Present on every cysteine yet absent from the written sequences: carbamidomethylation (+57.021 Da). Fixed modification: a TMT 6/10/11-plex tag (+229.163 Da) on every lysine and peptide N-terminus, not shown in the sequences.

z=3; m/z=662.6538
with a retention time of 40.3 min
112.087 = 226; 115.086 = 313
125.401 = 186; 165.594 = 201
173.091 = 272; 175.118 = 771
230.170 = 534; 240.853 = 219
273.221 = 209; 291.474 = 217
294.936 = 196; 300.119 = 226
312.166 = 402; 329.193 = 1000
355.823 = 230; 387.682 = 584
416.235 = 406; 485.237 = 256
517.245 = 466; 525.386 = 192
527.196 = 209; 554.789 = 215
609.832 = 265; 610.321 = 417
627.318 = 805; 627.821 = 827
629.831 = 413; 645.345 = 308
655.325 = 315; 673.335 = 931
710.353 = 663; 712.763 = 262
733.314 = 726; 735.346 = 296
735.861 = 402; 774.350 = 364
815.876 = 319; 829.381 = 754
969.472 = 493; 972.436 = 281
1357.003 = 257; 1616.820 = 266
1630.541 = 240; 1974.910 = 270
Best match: DGDTDGARPQASQEPGR
Est. probability: 90%
Formula: C76[13C]4H129N26[15N]O32
Calculated mass: 1984.9401 Da
Explained intensity: 43%
Bond coverage: 5 of 16
Neutral mass: 1984.940 Da
Specificity: one end was not made by the enzyme
Ions assigned: {"112.087": "immonium R-NH3", "175.118": "y1", "230.170": "intact tag", "312.166": "y3-NH3", "329.193": "y3", "485.237": "y9²⁺", "517.245": "b3", "627.318": "y12²⁺", "627.821": "y12²⁺ 13C", "733.314": "b5", "735.346": "y14²⁺", "829.381": "b14²⁺", "969.472": "y9"}

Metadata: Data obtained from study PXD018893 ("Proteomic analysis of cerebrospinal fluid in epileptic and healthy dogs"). Species sampled: Canis lupus familiaris. Cerebrospinal fluid proteomes of healthy dogs, dogs with idiopathic epilepsy with or without antiepileptic medication, and dogs with seizures due to structural brain abnormalities were compared. Individual samples were TMT-labelled and multiplexed with a pooled internal standard. Recorded for this sample: material: cerebrospinal fluid. Digestion: trypsin. Acquisition was done on Q Exactive Plus.